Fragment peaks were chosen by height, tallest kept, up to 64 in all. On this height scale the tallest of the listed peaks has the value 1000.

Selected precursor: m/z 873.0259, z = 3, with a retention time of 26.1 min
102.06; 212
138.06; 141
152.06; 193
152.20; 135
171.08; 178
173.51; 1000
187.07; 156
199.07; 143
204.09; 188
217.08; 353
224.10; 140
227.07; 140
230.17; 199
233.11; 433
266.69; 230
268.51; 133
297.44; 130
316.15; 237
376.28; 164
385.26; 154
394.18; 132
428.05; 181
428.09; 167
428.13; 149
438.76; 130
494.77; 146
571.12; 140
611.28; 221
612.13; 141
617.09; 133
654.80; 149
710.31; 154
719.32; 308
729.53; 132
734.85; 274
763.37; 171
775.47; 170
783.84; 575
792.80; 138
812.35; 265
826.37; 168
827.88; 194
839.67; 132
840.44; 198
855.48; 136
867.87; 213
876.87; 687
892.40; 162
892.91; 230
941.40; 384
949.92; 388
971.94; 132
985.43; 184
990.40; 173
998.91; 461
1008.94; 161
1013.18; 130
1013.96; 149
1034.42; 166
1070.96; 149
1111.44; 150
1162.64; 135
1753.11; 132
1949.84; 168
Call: (tmt)-GQPRS(ph)QEESEEGEEDATSEVD, more likely than not; else (tmt)-GQPRSQEES(ph)EEGEEDATSEVD, less likely
Organism: Homo sapiens
Precursor neutral mass: 2616.056 Da
Explained peaks, assuming the first: y2 (233.11), b8^2 (611.28), b9^2 (654.80), b10^2 (719.32), b11^2 (783.84), b12^2 (812.35), b13^2 (876.87), b14^2 (941.40), b15^2 (998.91), b16^2 (1034.42), b10-18^2 (710.31), b11-98^2 (734.85), b12-98^2 (763.37), b13-98^2 (827.88), b13-18^2 (867.87), b14-98^2 (892.40), b15-98^2 (949.92), b15-17^2 (990.40), b16-98^2 (985.43), internal EG (187.07), internal ES-18 (199.07), internal ES (217.08), internal SEV (316.15), immonium E (102.06), whole tag (230.17), b14-98^2 M+1 (892.91)

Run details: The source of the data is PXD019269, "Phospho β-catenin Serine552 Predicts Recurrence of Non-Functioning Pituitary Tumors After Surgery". The sample comes from Homo sapiens. Sample conditions: material: pituitary tumour tissue; clinical group: non-functioning pituitary tumour; extract: TiO2 phosphopeptide enrichment; tmt channels: non-invasive/non-recurrent (126), invasive (127, 129), recurrent (130); fraction: bRPLC fraction 5. The proteins underwent trypsin digestion. The peptide ions were fragmented by HCD; the mass spectrometer was LTQ Orbitrap.